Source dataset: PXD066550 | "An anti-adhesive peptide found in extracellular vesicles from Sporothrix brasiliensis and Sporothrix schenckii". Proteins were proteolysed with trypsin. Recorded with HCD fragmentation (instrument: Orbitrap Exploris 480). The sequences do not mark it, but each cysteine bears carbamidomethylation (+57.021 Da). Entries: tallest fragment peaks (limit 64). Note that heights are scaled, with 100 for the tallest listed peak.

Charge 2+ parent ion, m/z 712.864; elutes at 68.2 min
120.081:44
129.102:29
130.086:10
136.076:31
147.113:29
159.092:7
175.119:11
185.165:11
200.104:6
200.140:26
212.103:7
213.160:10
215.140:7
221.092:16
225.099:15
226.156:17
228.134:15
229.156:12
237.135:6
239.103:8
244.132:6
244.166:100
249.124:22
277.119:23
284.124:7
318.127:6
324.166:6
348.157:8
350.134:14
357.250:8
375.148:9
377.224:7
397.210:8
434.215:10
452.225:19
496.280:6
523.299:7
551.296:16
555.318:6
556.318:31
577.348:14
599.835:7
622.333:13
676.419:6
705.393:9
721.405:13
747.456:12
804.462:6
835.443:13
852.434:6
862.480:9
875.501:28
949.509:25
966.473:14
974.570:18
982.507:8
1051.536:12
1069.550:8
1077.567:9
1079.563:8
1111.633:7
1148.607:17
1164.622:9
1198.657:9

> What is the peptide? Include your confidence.
FEAQSDAVGVVFR
Assignment confidence: high, 99%

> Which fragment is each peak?
175.119 [y1 +R] | 577.348 [y5] | 676.419 [y6 +V] | 747.456 [y7 +A] | 862.480 [y8 +D] | 949.509 [y9 +S] | 1077.567 [y10 +Q] | 1148.607 [y11 +A] | 277.119 [b2 +FE] | 348.157 [b3 +A] | 249.124 [a2] | 228.134 [internal AVG] | 120.081 [immonium F]